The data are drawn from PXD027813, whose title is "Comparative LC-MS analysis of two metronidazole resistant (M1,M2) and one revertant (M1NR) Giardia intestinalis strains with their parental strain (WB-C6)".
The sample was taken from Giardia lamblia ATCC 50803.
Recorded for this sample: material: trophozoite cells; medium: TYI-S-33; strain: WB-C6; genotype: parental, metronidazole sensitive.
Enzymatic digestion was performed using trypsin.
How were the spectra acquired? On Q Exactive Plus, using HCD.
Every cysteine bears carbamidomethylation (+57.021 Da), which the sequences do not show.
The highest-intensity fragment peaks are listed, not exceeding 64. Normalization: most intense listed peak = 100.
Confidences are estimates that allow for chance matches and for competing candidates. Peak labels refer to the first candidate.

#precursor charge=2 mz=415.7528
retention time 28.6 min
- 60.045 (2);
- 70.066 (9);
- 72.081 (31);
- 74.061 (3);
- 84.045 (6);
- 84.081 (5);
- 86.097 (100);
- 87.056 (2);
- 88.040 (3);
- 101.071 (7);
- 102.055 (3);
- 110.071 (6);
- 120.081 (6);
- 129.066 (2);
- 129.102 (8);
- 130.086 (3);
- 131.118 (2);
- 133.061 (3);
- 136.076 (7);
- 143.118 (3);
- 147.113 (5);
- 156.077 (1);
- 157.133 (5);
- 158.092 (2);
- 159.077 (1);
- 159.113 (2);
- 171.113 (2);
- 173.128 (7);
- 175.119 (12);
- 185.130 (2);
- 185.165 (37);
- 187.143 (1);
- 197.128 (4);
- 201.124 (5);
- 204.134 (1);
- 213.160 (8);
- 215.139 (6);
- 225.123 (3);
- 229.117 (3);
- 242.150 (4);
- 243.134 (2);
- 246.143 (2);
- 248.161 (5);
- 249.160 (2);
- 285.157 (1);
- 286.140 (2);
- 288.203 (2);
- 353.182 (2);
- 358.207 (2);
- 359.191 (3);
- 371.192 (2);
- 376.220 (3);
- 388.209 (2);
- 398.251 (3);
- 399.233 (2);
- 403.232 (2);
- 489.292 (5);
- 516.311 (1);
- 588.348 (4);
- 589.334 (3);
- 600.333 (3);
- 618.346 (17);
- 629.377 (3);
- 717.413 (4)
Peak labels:
147.113 → y1 +K
248.161 → y2 +T
376.220 → y3 +Q
618.346 → y5 +EL
717.413 → y6 +V
213.160 → b2 +LV
129.102 → y1-H2O
130.086 → y1-NH3
358.207 → y3-H2O
359.191 → y3-NH3
600.333 → y5-H2O
185.165 → a2
201.124 → internal VE-CO
215.139 → internal EL-CO
225.123 → internal EL-H2O
229.117 → internal VE
242.150 → internal LQ
243.134 → internal EL
353.182 → internal ELQ-H2O
371.192 → internal ELQ
72.081 → imm. V
74.061 → imm. T
84.045 → imm. E-H2O
84.081 → imm. K-NH3
86.097 → imm. L/I
101.071 → imm. Q
102.055 → imm. E
Shortlist: {"LVELQTK": 0.95}
Formula: C37H67N9O12 | Calculated mass: 829.4909 Da | Error: +0.2 ppm | Bonds covered: 5 of 6 | Observed mass: 829.491 Da